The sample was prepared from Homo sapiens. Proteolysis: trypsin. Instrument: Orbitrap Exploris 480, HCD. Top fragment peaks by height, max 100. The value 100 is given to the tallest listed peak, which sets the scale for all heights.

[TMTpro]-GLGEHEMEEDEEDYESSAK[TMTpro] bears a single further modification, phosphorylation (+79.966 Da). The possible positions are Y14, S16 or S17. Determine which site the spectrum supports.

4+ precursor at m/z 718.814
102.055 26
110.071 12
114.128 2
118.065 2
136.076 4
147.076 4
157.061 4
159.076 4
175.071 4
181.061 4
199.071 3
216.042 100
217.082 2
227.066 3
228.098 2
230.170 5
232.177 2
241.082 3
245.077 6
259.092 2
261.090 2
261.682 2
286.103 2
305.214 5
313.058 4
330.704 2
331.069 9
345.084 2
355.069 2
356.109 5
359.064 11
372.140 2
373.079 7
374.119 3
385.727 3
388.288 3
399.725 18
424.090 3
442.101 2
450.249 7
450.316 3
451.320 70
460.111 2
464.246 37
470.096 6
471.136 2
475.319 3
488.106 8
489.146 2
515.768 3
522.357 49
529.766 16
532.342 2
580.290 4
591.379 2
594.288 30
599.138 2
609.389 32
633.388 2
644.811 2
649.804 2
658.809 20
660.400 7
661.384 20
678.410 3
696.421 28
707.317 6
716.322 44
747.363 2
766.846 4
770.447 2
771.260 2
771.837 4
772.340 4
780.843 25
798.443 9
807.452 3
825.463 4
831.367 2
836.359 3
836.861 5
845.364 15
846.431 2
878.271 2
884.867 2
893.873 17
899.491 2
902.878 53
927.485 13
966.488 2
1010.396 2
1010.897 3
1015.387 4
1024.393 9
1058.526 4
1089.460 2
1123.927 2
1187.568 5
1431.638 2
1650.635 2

Modification at Y14 explains y(4) at 696.421, y(5) at 825.463 and b(14)²⁺ at 1024.393; modification at S16 does not. Checked against y(3) at 609.389, y(4) at 696.421 and b(14)²⁺ at 1024.393: Y14 fits, no fit for S17. Assigned site Y14: [TMTpro]-GLGEHEMEEDEEDY[Phospho]ESSAK[TMTpro].

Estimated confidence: 0.99
Marked peaks: immonium E 102.055, immonium H 110.071, immonium Y 136.076, internal SS-CO 147.076, internal SS-H2O 157.061, internal SA 159.076, internal SS 175.071, internal ES-H2O 199.071, immonium Y(ph) 216.042, internal ES 217.082, internal ED-H2O 227.066, internal EE-H2O 241.082, internal ED 245.077, internal EE 259.092, internal EM 261.090, y(2)²⁺ 261.682, cleaved tag 305.214, internal DY[Phospho]-CO 331.069, internal Y[Phospho]E-CO 345.084, internal Y[Phospho]E-H2O 355.069, internal EED-H2O 356.109, internal DY[Phospho] 359.064, internal Y[Phospho]E 373.079, internal EED 374.119, b(5)²⁺ 399.725, internal Y[Phospho]ES-H2O 442.101, y(1) 451.320, internal Y[Phospho]ES 460.111, b(6)²⁺ 464.246, internal EDY[Phospho]-H2O 470.096, b(2) 475.319, internal EDY[Phospho] 488.106, internal DEED 489.146, y(2) 522.357, b(7)²⁺ 529.766, b(3) 532.342, y(3)-H2O 591.379, b(8)²⁺ 594.288, y(3) 609.389, a(4) 633.388, b(9)-H2O²⁺ 649.804, b(9)²⁺ 658.809, b(4) 661.384, y(4)-H2O 678.410, y(4) 696.421, b(10)-H2O²⁺ 707.317, b(10)²⁺ 716.322, a(5) 770.447, b(11)-H2O²⁺ 771.837, b(11)-H2O²⁺+i 772.340, b(11)²⁺ 780.843, b(5) 798.443, y(5)-H2O 807.452, y(5) 825.463, b(12)-H2O²⁺ 836.359, b(12)-H2O²⁺+i 836.861, b(12)²⁺ 845.364, b(13)-H2O²⁺ 893.873, a(6) 899.491, b(13)²⁺ 902.878, b(6) 927.485, b(14)-H2O²⁺ 1015.387, b(14)²⁺ 1024.393, b(7) 1058.526, b(8) 1187.568, b(10) 1431.638